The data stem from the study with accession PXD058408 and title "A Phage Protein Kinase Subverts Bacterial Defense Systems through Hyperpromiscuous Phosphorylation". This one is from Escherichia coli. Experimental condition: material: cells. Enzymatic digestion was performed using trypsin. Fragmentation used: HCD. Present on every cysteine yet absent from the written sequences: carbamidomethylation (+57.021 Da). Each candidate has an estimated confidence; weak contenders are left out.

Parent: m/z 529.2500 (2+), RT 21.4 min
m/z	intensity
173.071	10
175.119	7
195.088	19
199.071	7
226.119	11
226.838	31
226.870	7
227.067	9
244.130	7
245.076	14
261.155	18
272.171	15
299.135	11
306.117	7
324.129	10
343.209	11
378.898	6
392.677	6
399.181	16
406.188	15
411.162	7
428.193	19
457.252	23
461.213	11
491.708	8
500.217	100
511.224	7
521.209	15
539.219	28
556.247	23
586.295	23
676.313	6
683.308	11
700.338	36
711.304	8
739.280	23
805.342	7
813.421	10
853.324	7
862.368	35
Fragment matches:
  175.119 y(1)+ +R
  272.171 y(2)+ +P
  343.209 y(3)+ +A
  457.252 y(4)+ +N
  586.295 y(5)+ +E
  700.338 y(6)+ +N
  813.421 y(7)+ +L
  245.076 b(2)+ +ED
  683.308 y(6)-NH3+
  227.067 b(2)-H2O+
Peptide: EDLNENAPR (high, 99%)
Formula: C42H68N14O18
Mass error: +1.7 ppm
Explained intensity: 25%
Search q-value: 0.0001
Source protein: Glutamine--tRNA ligase (glnS, Q8X9H8)
Measured neutral mass: 1056.485 Da
Residues whose order the peaks leave open: E1-D2